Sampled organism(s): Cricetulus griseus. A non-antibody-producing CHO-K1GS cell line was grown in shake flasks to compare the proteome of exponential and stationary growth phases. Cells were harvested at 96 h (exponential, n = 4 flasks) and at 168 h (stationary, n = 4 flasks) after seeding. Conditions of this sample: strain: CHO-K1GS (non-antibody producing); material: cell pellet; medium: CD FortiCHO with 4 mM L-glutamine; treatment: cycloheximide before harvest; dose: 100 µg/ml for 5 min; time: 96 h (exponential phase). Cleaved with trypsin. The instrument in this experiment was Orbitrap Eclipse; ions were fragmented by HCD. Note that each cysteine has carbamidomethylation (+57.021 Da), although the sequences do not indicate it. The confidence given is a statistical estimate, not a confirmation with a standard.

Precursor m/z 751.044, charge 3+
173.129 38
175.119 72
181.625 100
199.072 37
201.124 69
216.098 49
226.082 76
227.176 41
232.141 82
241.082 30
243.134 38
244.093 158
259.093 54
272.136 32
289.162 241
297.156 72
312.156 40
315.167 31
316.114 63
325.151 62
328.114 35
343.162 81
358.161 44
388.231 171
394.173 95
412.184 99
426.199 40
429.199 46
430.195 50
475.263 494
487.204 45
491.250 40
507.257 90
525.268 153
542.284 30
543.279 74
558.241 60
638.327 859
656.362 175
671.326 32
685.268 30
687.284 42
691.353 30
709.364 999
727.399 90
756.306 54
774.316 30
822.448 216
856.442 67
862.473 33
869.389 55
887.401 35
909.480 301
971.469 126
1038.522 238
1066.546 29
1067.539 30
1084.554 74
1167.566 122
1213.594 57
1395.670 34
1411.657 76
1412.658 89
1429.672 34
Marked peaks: {"175.119": "y1", "232.141": "y2", "289.162": "y3", "388.231": "y4", "475.263": "y5", "638.327": "y6", "709.364": "y7", "822.448": "y8", "909.480": "y9", "1038.522": "y10", "1167.566": "y11", "1395.670": "y13", "244.093": "b2", "343.162": "b3", "430.195": "b4", "543.279": "b5", "656.362": "b6", "727.399": "b7", "856.442": "b8", "971.469": "b9", "1084.554": "b10", "1213.594": "b11", "1429.672": "b13", "272.136": "y3-NH3", "691.353": "y7-H2O", "226.082": "b2-H2O", "325.151": "b3-H2O", "412.184": "b4-H2O", "525.268": "b5-H2O", "1066.546": "b10-H2O", "1411.657": "b13-H2O", "216.098": "a2", "315.167": "a3", "173.129": "SL-CO internal", "201.124": "SL internal", "227.176": "LL internal", "241.082": "EE-H2O internal", "243.134": "LE internal", "259.093": "EE internal", "316.114": "AED internal", "358.161": "EDL internal", "429.199": "LAED internal", "487.204": "EDLE internal", "1412.658": "b13-H2O isotope"}
Best hit: ENVSLLAEDLEESLAYSVGGR
P(correct): 0.99
Close rivals: none close
Elemental formula: C96H155N25O37; Theoretical neutral mass: 2250.1016 Da; Intensity explained: 86%; Cleavages seen: 19 of 20; Residues the ladder does not order: E1-N2